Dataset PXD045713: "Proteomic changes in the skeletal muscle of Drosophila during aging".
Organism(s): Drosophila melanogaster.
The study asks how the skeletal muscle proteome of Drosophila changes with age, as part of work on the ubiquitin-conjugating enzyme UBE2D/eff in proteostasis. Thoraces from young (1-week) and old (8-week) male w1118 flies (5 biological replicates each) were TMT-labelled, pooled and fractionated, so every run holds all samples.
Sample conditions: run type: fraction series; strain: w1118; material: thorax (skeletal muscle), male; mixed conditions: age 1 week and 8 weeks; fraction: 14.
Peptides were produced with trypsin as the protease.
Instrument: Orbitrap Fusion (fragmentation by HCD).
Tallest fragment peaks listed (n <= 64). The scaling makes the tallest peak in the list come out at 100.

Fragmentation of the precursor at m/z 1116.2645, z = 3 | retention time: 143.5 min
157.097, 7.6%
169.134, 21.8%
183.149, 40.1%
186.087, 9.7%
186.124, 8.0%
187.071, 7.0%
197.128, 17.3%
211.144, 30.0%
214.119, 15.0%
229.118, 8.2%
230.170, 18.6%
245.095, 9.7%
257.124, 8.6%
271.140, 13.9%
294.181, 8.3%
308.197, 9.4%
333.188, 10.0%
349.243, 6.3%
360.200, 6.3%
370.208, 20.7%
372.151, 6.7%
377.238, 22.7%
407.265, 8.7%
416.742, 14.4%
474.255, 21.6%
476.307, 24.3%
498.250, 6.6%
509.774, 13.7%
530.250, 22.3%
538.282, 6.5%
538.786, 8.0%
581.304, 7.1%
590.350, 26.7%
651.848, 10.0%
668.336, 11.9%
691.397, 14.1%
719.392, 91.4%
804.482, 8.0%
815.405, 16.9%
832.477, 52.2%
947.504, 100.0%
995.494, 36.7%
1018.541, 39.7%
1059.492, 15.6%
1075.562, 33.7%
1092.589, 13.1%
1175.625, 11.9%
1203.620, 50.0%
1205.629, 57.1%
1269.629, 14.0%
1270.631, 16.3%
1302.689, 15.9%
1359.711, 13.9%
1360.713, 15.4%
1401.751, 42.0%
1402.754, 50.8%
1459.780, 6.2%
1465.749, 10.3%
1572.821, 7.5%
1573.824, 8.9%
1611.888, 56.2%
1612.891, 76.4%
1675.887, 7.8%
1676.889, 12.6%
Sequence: [TMT6plex]-FVNEIDAGQVGVNVPIPVPLPM[Oxidation]FSFTGTR, confident
PTMs: a TMT 6/10/11-plex tag on the N-terminus and oxidation on M22
Chemical formula: C151[13C]4H241N36[15N]O43S
Theoretical neutral mass: 3345.7634 Da
Mass error: +2.5 ppm
Intensity explained: 93%
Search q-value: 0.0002
Observed mass: 3345.772 Da
Stretches of unproven order: V12-N13, P15-I16, P17-V18, P19-L20, P21-M22, F25-T26, G27-R29
Labelled peaks: internal VG = 157.097 | internal VP-CO = 169.134 | internal PI-CO = 183.149 | internal GQ = 186.087 | internal VN-CO = 186.124 | internal DA = 187.071 | internal VP = 197.128 | internal PI = 211.144 | internal VN = 214.119 | internal ID = 229.118 | cleaved tag = 230.170 | internal PM[Oxidation] = 245.095 | internal AGQ = 257.124 | internal GVN = 271.140 | internal PVP = 294.181 | internal PIP = 308.197 | y3 = 333.188 | a1 = 349.243 | internal VGVN = 370.208 | internal DAGQ = 372.151 | b1 = 377.238 | internal VPIP = 407.265 | b2 = 476.307 | y9-CH4SO++ = 498.250 | y9++ = 530.250 | y5 = 581.304 | b3 = 590.350 | y6 = 668.336 | a4 = 691.397 | b4 = 719.392 | a5 = 804.482 | y7 = 815.405 | b5 = 832.477 | b6 = 947.504 | y9-CH4SO = 995.494 | b7 = 1018.541 | y9 = 1059.492 | b8 = 1075.562 | a9 = 1175.625 | b9 = 1203.620 | y11-CH4SO = 1205.629 | y11 = 1269.629 | y11 13C = 1270.631 | b10 = 1302.689 | b11 = 1359.711 | b11 13C = 1360.713 | y13-CH4SO = 1401.751 | y13-CH4SO 13C = 1402.754 | y13 = 1465.749 | b13 = 1572.821 | b13 13C = 1573.824 | y15-CH4SO = 1611.888 | y15-CH4SO 13C = 1612.891 | y15 = 1675.887 | y15 13C = 1676.889